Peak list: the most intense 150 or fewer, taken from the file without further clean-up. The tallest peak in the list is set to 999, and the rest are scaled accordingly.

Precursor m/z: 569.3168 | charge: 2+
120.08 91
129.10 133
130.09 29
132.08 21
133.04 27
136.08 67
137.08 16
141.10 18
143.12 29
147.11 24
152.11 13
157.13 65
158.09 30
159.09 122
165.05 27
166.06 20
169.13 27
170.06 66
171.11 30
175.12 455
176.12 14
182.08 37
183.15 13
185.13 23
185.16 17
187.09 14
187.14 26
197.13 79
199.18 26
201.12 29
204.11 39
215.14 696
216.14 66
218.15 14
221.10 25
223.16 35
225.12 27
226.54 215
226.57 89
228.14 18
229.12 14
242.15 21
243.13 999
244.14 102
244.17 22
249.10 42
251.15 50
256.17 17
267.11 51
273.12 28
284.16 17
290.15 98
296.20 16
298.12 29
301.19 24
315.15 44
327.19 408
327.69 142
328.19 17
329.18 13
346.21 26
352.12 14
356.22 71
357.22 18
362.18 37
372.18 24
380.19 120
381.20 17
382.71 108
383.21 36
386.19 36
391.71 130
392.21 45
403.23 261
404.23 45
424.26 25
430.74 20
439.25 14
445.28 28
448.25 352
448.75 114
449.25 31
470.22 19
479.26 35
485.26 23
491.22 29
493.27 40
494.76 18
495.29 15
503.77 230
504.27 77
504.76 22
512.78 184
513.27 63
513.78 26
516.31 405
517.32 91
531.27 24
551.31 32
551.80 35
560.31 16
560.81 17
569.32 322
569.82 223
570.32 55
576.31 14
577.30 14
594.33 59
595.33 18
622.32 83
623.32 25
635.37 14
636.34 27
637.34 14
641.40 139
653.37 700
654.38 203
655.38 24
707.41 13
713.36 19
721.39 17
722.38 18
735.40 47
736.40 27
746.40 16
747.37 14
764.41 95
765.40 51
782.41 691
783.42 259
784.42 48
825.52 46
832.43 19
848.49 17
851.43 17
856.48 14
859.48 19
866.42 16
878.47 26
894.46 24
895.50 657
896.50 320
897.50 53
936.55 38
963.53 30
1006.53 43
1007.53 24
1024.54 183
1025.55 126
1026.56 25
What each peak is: y1-NH3 = 158.09, y1 = 175.12, y1 isotope = 176.12, internal LD-CO = 201.12, a2 = 215.14, a2 isotope = 216.14, internal HL-CO = 223.16, b2-H2O = 225.12, internal LD = 229.12, b2 = 243.13, b2 isotope = 244.14, internal EH-H2O = 249.10, internal HL = 251.15, internal EH = 267.11, y2-NH3 = 273.12, y2 = 290.15, y5²⁺ = 327.19, y5²⁺ isotope = 327.69, y5²⁺ 2nd isotope = 328.19, b3 = 356.22, b3 isotope = 357.22, internal IEH-H2O = 362.18, internal EIE = 372.18, internal IEH = 380.19, y6-H2O²⁺ = 382.71, y6-H2O²⁺ isotope = 383.21, y6²⁺ = 391.71, y6²⁺ isotope = 392.21, y3 = 403.23, y3 isotope = 404.23, y7-H2O²⁺ = 439.25, y7²⁺ = 448.25, y7²⁺ isotope = 448.75, internal HLLD = 479.26, b4 = 485.26, internal IEHL = 493.27, y8-H2O²⁺ = 503.77, y8-H2O²⁺ isotope = 504.27, y8²⁺ = 512.78, y4 = 516.31, y4 isotope = 517.32, prec-H2O²⁺ = 560.31, prec-H2O²⁺ isotope = 560.81, prec²⁺ = 569.32, prec²⁺ isotope = 569.82, prec²⁺ 2nd isotope = 570.32, a5 = 594.33, a5 isotope = 595.33, b5 = 622.32, y5-NH3 = 636.34, y5-NH3 isotope = 637.34, y5 = 653.37, y5 isotope = 654.38, y5 2nd isotope = 655.38, a6 = 707.41, b6 = 735.40, b6 isotope = 736.40, y6-H2O = 764.41, y6-H2O isotope = 765.40, y6 = 782.41, y6 isotope = 783.42, y6 2nd isotope = 784.42, b7 = 848.49, y7-NH3 = 878.47, y7 = 895.50, y7 isotope = 896.50, y7 2nd isotope = 897.50, y8-H2O = 1006.53, y8-H2O isotope = 1007.53, y8 = 1024.54, y8 isotope = 1025.55
Rank 1: LEIEHLLDR - firm, 99%
Explained intensity: 79%
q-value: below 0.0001
Species: Fervidobacterium pennivorans
Measured neutral mass: 1136.619 Da
Cleavage: one end was not made by the enzyme

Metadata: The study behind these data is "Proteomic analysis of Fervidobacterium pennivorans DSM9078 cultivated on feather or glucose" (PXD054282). Sample from Fervidobacterium pennivorans DSM 9078. Recorded for this sample: strain: DSM 9078; genome: CP003260. Proteins were digested with trypsin. Acquisition instrument: Orbitrap Exploris 480.